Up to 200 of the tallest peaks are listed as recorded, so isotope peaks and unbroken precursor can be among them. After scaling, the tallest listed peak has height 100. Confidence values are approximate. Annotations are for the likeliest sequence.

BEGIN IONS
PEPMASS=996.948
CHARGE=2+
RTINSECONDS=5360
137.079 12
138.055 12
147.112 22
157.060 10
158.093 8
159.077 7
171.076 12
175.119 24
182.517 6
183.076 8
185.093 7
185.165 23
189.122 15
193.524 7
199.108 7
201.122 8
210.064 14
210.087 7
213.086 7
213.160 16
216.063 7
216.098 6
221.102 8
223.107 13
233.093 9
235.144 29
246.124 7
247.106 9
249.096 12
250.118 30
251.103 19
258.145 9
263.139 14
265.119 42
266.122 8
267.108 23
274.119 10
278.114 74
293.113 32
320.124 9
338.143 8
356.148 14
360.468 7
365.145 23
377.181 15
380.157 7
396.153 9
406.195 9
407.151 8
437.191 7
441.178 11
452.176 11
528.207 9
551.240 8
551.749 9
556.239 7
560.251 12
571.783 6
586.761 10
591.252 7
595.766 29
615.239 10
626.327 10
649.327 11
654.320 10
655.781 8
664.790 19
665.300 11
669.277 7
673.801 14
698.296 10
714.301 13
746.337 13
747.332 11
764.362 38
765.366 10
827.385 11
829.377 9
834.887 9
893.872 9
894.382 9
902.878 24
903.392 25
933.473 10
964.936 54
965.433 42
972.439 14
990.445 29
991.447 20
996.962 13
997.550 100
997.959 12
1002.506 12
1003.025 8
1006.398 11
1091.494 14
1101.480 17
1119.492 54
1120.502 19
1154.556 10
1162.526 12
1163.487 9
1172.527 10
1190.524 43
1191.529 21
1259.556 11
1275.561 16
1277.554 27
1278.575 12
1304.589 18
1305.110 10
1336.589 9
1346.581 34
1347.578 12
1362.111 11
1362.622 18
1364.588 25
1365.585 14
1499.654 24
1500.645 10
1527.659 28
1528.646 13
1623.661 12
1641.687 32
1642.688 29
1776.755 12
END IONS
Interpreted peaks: 189.122: y2, 293.113: b2, 406.195: b3, 649.327: b5, 764.362: b6, 990.445: b8, 1119.492: b9, 560.251: b9++, 1190.524: b10, 595.766: b10++, 1277.554: b11, 1364.588: b12, 1527.659: b13, 1641.687: b14, 902.878: b15++, 746.337: b6-H2O, 972.439: b8-H2O, 1101.480: b9-H2O, 551.240: b9-H2O++, 1172.527: b10-H2O, 586.761: b10-H2O++, 1259.556: b11-H2O, 1346.581: b12-H2O, 673.801: b12-H2O++, 1623.661: b14-H2O, 893.872: b15-H2O++, 265.119: a2, 1091.494: a9, 1162.526: a10, 1336.589: a12, 1499.654: a13, 365.145: internal SYN, 377.181: internal NYV, 452.176: internal SSYN, 528.207: internal SYNY, 266.122: a2 13C, 765.366: b6 13C, 894.382: b15-H2O++ 13C, 991.447: b8 13C, 1120.502: b9 13C, 1191.529: b10 13C, 1347.578: b12-H2O 13C, 1365.585: b12 13C, 1500.645: a13 13C, 1642.688: b14 13C
Likeliest peptide: EYISRDPEEASSYNYVA (high)
Explained intensity: 43%; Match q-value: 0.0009; Protein match: Cullin-4 (cul-4, Q17392); Order not shown by the fragments: E1-Y2, S4-R5, P7-E8, V16-A17

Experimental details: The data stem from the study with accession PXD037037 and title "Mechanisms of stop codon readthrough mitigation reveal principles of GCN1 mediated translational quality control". Species listed for the study: Caenorhabditis elegans and Homo sapiens. The protein sample was treated with trypsin for digestion. Instrument: Q Exactive HF; fragmentation: HCD.